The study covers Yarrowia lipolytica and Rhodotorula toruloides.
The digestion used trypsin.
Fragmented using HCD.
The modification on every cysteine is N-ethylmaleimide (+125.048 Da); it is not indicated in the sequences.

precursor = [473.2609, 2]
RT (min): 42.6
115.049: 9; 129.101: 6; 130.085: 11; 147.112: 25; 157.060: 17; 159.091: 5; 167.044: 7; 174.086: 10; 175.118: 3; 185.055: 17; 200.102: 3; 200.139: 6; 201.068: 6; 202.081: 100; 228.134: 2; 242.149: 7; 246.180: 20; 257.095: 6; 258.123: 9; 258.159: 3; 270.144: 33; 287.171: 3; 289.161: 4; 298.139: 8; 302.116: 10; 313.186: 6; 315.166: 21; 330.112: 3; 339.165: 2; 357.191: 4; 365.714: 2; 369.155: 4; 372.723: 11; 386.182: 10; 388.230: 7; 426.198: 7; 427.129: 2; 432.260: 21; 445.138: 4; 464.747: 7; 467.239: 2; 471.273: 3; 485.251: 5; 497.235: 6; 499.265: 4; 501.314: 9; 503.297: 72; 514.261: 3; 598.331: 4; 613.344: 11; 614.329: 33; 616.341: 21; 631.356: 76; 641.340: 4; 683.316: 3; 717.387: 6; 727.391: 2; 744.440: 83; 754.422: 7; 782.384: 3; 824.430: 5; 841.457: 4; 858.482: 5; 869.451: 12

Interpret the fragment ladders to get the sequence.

The neutral mass calculated from the precursor m/z 473.2609 and charge 2+ is 944.507 Da.

For the y series, read from the C-terminus and start from water plus a proton (19.018):
y1 147.112: +128.094 = K
y2 246.180: +99.068 = V
y3 432.260: +186.080 = W
y4 503.297: +71.037 = A
y5 631.356: +128.059 = Q
y6 744.440: +113.084 = L/I
y7 858.482: +114.042 = N
Gap from the last y ion to MH+: 87.03 = S

b ladder, read from the N-terminal end, beginning with a proton (1.007):
b2 202.081: +201.074 = a gap consistent with N + S
b3 315.166: +113.085 = L/I
b5 514.261: +199.095 = a gap consistent with A + Q
Whole peptide (MH+, less water) minus the last b ion: 413.24 = residues left unassigned

We match the spectrum to SNIQAWVK, calculated mass 944.508 Da. Telling L from I takes more than these masses.

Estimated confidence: confident
Peaks accounted for:
129.101	y1-18
130.085	y1-17
147.112	y1
159.091	immonium W
174.086	a2
185.055	b2-17
200.102	internal-QA
200.139	internal-NI-28
202.081	b2
228.134	internal-NI
242.149	internal-IQ
246.180	y2
258.123	internal-AW
287.171	a3
298.139	b3-17
313.186	internal-IQA
315.166	b3
357.191	internal-AWV
372.723	y6^2+
386.182	internal-QAW
426.198	b4-17
432.260	y3
464.747	prec-17^2+
485.251	internal-QAWV
497.235	b5-17
499.265	internal-IQAW
503.297	y4
514.261	b5
614.329	y5-17
631.356	y5
683.316	b6-17
744.440	y6
782.384	b7-17
841.457	y7-17
858.482	y7